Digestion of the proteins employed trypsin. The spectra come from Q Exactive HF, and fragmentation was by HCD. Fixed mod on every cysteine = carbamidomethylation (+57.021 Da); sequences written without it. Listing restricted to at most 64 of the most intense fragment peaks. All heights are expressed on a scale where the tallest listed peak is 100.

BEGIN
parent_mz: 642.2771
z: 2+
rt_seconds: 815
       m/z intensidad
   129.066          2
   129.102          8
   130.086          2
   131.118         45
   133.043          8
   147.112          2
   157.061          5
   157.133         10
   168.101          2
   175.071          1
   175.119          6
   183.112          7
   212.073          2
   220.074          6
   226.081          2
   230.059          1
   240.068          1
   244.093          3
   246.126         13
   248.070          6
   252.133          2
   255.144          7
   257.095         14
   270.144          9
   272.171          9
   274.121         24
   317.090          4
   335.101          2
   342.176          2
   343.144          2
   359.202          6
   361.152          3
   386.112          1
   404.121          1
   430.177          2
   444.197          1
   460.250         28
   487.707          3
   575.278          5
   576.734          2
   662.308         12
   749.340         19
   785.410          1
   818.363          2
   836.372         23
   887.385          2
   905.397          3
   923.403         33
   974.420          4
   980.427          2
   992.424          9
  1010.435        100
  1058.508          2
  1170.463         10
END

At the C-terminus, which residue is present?
Arginine, i.e. R.

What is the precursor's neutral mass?
That works out to 1282.540 Da: (m/z − 1.00728) × 2.

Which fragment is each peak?
y10 1010.44, y9 923.40, y4 460.25, b2 274.12, y8 836.37, y7 749.34, a2 246.13, y6 662.31, y11 1170.46, y10-H2O 992.42, y2 272.17, imm. C(cam) 133.04, y2-NH3 255.14, internal CS 248.07, internal CS-CO 220.07, y3 359.20, y1 175.12, y5 575.28, internal SS-H2O 157.06, internal CSS-H2O 317.09, y9-H2O 905.40, b3 361.15, internal CSS 335.10, y3-NH3 342.18, y8-H2O 818.36, b4-H2O 430.18, y11-H2O++ 576.73, b3-H2O 343.14, internal CS-H2O 230.06, internal SS 175.07

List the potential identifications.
{"LCSSSSSDTSPR": 0.99}

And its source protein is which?
Zinc finger C3HC-type protein 1 (Zc3hc1, Q80YV2), residues 404 to 415.

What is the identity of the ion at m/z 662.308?
m/z 662.308 is identified as y6, representing the last 6 residues (SDTSPR), charge 1+.

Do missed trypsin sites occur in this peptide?
It has none.

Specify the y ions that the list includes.
y1, y2, y3, y4, y5, y6, y7, y8, y9, y10 and y11.